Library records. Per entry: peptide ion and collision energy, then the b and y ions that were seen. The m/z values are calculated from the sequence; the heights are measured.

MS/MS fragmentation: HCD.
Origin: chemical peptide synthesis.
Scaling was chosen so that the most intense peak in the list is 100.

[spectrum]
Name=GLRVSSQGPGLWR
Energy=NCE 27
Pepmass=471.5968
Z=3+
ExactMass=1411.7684
m/z Relative annotation
171.113 5 b(2)+
175.119 12 y(1)+
237.645 2 y(3)++
257.161 2 b(5)++
300.677 5 b(6)++
314.682 100 y(5)++
327.214 9 b(3)+
343.193 23 y(6)++
361.198 26 y(2)+
364.706 9 b(7)++
393.217 13 b(8)++
426.282 7 b(4)+
474.282 15 y(3)+
513.314 22 b(5)+
531.304 61 y(4)+
543.788 5 y(10)++
600.346 25 b(6)+
621.839 18 y(11)++
628.357 93 y(5)+
685.378 89 y(6)+
728.405 35 b(7)+
785.426 48 b(8)+
813.437 5 y(7)+
939.501 2 b(10)+

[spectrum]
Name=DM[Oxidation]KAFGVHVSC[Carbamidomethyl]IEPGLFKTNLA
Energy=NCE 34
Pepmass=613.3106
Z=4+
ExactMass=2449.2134
m/z Relative annotation
203.139 17 y(2)+
263.070 33 b(2)+
317.182 2 y(3)+
347.200 4 y(6)++
383.184 2 b(7)++
391.165 10 b(3)+
403.742 1 y(7)++
418.230 4 y(4)+
432.253 3 y(8)++
451.713 38 b(8)++
462.202 14 b(4)+
480.779 100 y(9)++
501.247 20 b(9)++
544.763 31 b(10)++
546.325 24 y(5)+
624.779 87 b(11)++
681.321 30 b(12)++
693.393 36 y(6)+
712.020 3 b(19)+++
745.842 32 b(13)++
750.034 4 b(20)+++
765.360 9 b(7)+
806.477 9 y(7)+
822.879 10 b(15)++
863.499 16 y(8)+
879.421 5 b(16)++
952.955 2 b(17)++
960.551 39 y(9)+
1001.487 5 b(9)+
1088.519 2 b(10)+

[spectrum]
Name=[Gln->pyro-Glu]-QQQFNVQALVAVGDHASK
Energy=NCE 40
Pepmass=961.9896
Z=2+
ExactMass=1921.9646
m/z Relative annotation
147.113 3 y(1)+
234.145 5 y(2)+
240.098 52 b(2)+
305.182 9 y(3)+
368.156 100 b(3)+
442.241 27 y(4)+
515.225 15 b(4)+
557.268 5 y(5)+
614.289 19 y(6)+
629.268 5 b(5)+
713.358 10 y(7)+
728.336 18 b(6)+
784.395 14 y(8)+
883.463 7 y(9)+
927.432 3 b(8)+
996.547 4 y(10)+
1067.584 5 y(11)+
1195.643 2 y(12)+
1294.711 2 y(13)+

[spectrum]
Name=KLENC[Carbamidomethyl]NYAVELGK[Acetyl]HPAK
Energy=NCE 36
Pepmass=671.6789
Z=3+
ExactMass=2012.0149
m/z Relative annotation
147.113 44 y(1)+
218.150 11 y(2)+
315.203 71 y(3)+
396.740 7 y(7)++
452.262 43 y(4)+
461.708 41 b(7)++
679.389 100 y(6)+
759.345 80 b(6)+
792.473 52 y(7)+
921.515 57 y(8)+
922.409 48 b(7)+
993.446 63 b(8)+
1020.584 38 y(9)+
1092.514 11 b(9)+
1221.557 9 b(10)+

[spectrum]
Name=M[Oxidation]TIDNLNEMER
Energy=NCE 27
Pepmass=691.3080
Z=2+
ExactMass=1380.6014
m/z Relative annotation
175.119 16 y(1)+
249.090 49 b(2)+
304.162 18 y(2)+
362.174 19 b(3)+
435.202 12 y(3)+
477.201 10 b(4)+
564.245 17 y(4)+
678.288 46 y(5)+
791.372 19 y(6)+
905.415 35 y(7)+
1020.441 100 y(8)+
1133.526 56 y(9)+

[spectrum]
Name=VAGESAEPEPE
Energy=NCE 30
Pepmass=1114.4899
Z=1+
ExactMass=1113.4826
m/z Relative annotation
148.060 2 y(1)+
171.113 2 b(2)+
228.134 2 b(3)+
245.113 100 y(2)+
357.177 5 b(4)+
374.156 2 y(3)+
444.209 2 b(5)+
471.209 34 y(4)+
515.246 7 b(6)+
600.251 3 y(5)+
644.289 12 b(7)+
741.341 2 b(8)+
870.384 6 b(9)+